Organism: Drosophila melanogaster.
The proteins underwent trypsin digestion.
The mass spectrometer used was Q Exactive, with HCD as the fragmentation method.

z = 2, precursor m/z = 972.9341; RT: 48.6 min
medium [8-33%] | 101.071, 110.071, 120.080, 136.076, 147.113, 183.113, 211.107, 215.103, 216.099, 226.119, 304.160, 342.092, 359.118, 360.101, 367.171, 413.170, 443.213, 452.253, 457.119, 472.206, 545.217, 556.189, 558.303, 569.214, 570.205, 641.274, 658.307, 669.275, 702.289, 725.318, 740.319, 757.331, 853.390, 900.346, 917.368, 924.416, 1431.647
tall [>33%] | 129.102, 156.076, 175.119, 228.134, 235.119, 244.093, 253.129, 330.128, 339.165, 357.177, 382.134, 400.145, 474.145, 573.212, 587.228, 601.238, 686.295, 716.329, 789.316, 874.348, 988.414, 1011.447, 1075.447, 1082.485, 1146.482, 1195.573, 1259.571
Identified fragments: 156.076 is y(1) +H, 253.129 is y(2) +P, 367.171 is y(3) +N, 601.238 is y(5) +SM[+15.9949], 702.289 is y(6) +T, 789.316 is y(7) +S, 917.368 is y(8) +Q, 988.414 is y(9) +A, 1075.447 is y(10) +S, 1146.482 is y(11) +A, 1259.571 is y(12) +L, 228.134 is b(2) +IN, 357.177 is b(3) +E, 472.206 is b(4) +D, 587.228 is b(5) +D, 686.295 is b(6) +V, 1431.647 is b(14), 235.119 is y(2)-H2O, 725.318 is y(7)-CH4SO, 900.346 is y(8)-NH3, 924.416 is y(9)-CH4SO, 1011.447 is y(10)-CH4SO, 1082.485 is y(11)-CH4SO, 1195.573 is y(12)-CH4SO, 211.107 is b(2)-NH3, 339.165 is b(3)-H2O, 569.214 is b(5)-H2O, 570.205 is b(5)-NH3, 669.275 is b(6)-NH3, 853.390 is b(8)-NH3, 658.307 is a(6), 215.103 is internal DV, 216.099 is internal QS, 244.093 is internal NE, 330.128 is internal DDV, 342.092 is internal EDD-H2O, 359.118 is internal NED, 360.101 is internal EDD, 443.213 is internal DDVL, 474.145 is internal NEDD, 101.071 is Q immonium, 110.071 is H immonium
Best match: INEDDVLASAQSTSM[+15.9949]NPH (99%)
Chemical formula: C78H125N23O33S
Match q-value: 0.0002
Protein's organism: Drosophila melanogaster
Specificity: one end was not made by the enzyme